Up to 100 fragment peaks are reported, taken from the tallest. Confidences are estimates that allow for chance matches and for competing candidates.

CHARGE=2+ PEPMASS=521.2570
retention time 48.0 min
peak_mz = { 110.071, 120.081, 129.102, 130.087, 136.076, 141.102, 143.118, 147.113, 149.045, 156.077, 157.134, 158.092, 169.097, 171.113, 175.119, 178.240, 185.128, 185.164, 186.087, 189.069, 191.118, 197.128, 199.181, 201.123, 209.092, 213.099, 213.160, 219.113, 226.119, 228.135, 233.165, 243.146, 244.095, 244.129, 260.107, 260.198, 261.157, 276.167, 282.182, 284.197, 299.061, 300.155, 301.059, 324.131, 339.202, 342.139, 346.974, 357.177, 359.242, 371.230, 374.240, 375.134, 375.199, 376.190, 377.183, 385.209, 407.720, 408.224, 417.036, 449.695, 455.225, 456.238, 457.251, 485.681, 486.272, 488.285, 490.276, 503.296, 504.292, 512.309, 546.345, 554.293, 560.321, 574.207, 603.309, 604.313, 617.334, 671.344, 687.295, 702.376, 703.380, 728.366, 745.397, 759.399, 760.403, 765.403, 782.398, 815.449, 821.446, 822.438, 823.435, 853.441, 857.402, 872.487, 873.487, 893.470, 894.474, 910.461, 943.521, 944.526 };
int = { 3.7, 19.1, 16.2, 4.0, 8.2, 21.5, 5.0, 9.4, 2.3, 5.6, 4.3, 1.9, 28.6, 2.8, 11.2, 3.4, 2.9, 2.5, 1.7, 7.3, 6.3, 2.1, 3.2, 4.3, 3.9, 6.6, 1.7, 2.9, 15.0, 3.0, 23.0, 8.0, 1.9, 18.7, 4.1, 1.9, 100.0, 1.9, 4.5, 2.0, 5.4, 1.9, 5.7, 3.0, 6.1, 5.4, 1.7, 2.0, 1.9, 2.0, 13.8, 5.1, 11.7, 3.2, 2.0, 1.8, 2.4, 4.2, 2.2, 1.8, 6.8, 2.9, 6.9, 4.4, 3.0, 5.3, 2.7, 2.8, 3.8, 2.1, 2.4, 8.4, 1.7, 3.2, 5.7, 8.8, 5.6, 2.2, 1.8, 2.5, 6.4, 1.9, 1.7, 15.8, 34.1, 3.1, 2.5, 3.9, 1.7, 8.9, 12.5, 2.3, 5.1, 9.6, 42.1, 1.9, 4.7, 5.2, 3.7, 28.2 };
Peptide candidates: {"MGADIVIEGH": "90%"}
Modifications: none
Elemental formula: C44H72N12O15S
Calculated monoisotopic mass: 1040.4961 Da
Bonds covered: 9 of 9
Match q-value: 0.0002
Neutral mass: 1040.499 Da
Peaks accounted for:
110.071  imm. H
156.077  y1
189.069  b2
213.099  y2
260.107  b3
324.131  y3-H2O
342.139  y3
375.134  b4
455.225  y4
554.293  y5
782.398  y7
853.441  y8
910.461  y9

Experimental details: The sample was prepared from Moorella thermoacetica ATCC 39073. Experimental condition: strain: ATCC 39073. Digest: trypsin. Instrument: Orbitrap Fusion Lumos, HCD.